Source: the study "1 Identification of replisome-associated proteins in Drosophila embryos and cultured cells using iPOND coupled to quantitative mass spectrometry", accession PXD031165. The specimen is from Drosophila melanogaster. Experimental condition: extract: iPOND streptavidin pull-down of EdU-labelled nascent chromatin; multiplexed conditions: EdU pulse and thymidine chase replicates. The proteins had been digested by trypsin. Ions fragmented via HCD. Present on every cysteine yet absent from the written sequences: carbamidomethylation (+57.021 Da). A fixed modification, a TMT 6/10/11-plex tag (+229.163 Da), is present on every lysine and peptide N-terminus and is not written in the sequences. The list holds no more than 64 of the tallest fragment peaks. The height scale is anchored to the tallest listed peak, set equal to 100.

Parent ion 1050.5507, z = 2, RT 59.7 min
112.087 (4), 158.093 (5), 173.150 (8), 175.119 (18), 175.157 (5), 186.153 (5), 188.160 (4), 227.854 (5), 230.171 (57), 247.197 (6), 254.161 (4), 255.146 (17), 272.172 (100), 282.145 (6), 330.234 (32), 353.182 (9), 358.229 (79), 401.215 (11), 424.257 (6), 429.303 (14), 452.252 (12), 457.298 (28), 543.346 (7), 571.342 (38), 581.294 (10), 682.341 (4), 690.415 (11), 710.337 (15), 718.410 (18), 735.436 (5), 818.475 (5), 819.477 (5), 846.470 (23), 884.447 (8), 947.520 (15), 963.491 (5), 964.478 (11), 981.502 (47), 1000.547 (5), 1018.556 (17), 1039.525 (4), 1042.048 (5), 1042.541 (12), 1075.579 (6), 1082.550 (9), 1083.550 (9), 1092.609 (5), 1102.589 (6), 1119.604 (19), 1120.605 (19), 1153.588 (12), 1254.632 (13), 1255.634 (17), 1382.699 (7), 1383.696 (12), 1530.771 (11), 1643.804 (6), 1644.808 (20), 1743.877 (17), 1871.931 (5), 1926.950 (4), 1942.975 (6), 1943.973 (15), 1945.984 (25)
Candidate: QVNFQTATPPSAVEEPR
Chance of being right: 0.99
Calculated monoisotopic mass: 2099.0850 Da | Precursor error: +0.9 ppm | Bond coverage: 12 of 16 | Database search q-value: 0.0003 | From protein: Probable methylcrotonoyl-CoA carboxylase beta chain, mitochondrial (Mccc2, Q9V9A7) | Neutral mass: 2099.087 Da | Cleavage: one end was not made by the enzyme | Order taken from the database: P10-E14
Fragment ions:
272.17: y2
358.23: b1
230.17: intact tag
981.50: y9
571.34: b3
330.23: a1
457.30: b2
846.47: b5
1120.61: b8 iso1
1119.60: b8
718.41: b4
175.12: y1
255.15: y2-NH3
1018.56: b7
1255.63: y12 iso1
947.52: b6
429.30: a2
1254.63: y12
452.25: internal-PPSAV
1153.59: y11
1042.54: p-NH3^2 iso1
964.48: y9-NH3
401.22: y3
690.42: a4
581.29: internal-PPSAVE
1083.55: y10 iso1
1082.55: y10
353.18: internal-PPSA
884.45: y8
543.35: a3
1382.70: y13
1643.80: y15
282.15: internal-PPS
819.48: a5 iso1
1000.55: b7-H2O
818.48: a5
1042.05: p-NH3^2
963.49: y9-H2O
158.09: y1-NH3
254.16: y2-H2O
112.09: R-NH3 immonium